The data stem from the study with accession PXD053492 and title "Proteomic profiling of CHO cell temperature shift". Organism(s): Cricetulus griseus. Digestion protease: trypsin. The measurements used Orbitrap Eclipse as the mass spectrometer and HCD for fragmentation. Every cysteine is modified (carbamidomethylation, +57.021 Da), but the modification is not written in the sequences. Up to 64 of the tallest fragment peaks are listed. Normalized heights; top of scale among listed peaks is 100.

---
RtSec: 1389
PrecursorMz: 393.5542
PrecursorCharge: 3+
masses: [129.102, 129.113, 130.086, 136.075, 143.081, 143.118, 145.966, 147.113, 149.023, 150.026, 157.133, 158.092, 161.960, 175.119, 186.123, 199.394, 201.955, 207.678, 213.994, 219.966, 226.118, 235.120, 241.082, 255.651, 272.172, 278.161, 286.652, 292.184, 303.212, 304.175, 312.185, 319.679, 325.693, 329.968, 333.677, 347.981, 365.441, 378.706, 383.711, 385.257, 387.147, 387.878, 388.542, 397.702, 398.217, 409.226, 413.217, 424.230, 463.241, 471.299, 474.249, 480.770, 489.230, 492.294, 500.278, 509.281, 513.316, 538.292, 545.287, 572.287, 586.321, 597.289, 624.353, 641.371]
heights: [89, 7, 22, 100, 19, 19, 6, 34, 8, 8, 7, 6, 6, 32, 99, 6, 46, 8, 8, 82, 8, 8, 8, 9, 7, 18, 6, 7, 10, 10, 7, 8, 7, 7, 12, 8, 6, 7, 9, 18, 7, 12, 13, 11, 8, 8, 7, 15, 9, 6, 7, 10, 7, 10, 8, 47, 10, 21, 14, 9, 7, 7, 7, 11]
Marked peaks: 175.119 (y_1); 385.257 (y_3); 513.316 (y_4); 641.371 (y_5); 304.175 (b_2); 538.292 (b_4); 333.677 (b_5^2); 397.702 (b_6^2); 158.092 (y_1-NH3); 624.353 (y_5-NH3); 129.113 (a_1); 387.878 (precursor-NH3^3)
First choice: RFPHQQPLR (90%)
Calculated monoisotopic mass: 1177.6469 Da; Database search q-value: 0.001; Precursor neutral mass: 1177.641 Da